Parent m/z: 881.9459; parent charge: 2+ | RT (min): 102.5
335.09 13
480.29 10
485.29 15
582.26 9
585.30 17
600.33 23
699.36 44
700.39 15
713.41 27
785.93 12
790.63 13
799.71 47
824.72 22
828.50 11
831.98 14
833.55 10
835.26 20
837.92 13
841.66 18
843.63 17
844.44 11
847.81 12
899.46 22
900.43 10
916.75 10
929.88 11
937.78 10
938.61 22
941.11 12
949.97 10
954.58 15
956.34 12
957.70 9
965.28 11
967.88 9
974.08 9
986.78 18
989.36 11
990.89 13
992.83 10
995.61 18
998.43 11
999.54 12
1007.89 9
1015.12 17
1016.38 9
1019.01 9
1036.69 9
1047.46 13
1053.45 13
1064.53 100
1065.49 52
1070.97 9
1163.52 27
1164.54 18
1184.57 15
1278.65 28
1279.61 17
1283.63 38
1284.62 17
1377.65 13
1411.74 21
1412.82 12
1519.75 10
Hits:
- DKAAVDVPAGEMVKWF - 0.99
Calculated monoisotopic mass: 1761.8760 Da | Intensity explained: 52% | Bond coverage: 11 of 15 | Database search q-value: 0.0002 | Protein: Probable 5-methyltetrahydropteroyltriglutamate--homocysteine methyltransferase (met26, Q9UT19) | Measured neutral mass: 1761.877 Da | Residues whose order the peaks leave open: P8-E11
Fragment ions: 1064.53 = y9, 1065.49 = y9 13C, 799.71 = b15 2+, 699.36 = b7, 1283.63 = b13, 1278.65 = y11, 1163.52 = y10, 600.33 = b6, 824.72 = y15 2+, 1411.74 = b14, 1164.54 = y10 13C, 1284.62 = b13 13C, 1279.61 = y11 13C, 700.39 = b7 13C, 485.29 = b5, 1184.57 = b12, 1053.45 = b11, 1377.65 = y12, 1047.46 = y9-NH3, 1412.82 = b14 13C, 480.29 = y3, 1519.75 = y14, 582.26 = b6-H2O

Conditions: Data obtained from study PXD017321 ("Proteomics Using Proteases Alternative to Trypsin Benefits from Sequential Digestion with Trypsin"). The biological source of the sample is Schizosaccharomyces pombe OY26. The sample: strain: oy26; material: whole cell lysate; extract: in-gel digest with AspN. Cleavage enzyme: Asp-N. Instrument and fragmentation method: LTQ Orbitrap Elite, CID. MS2 resolution: low (0.5 m/z tolerance).